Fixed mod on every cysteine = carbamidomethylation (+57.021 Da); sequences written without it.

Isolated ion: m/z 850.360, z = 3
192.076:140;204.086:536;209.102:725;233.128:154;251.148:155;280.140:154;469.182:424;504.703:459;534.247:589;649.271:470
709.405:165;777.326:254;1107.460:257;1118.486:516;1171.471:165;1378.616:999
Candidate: AHASGM(ox)HDNAYPYNNLQDACAGR 90%
Modifications: oxidation on M6
Molecular formula: C104H153N35O37S2
Calculated monoisotopic mass: 2548.0608 Da
Explained intensity: 81%
Cleavages seen: 9 of 22
Protein match: SH3b domain-containing protein (DPMN_181315, A0A9D4DC42)
Organism: Dreissena polymorpha
Neutral mass: 2548.058 Da
Order not shown by the fragments: A1-H2, S4-N9, P12-Y13, N14-L16, A19-R23
Annotation: 1378.616 [y12], 209.102 [b2], 534.247 [y5], 1118.486 [y10], 649.271 [y6], 504.703 [b10++], 469.182 [b9++], 1107.460 [b11-CH4SO], 777.326 [y7], 1171.471 [b11], 280.140 [b3]

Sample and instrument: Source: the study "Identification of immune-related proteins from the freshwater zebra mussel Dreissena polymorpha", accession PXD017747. organism=Dreissena polymorpha. Digestion was done with trypsin. The spectra were recorded on Q Exactive HF.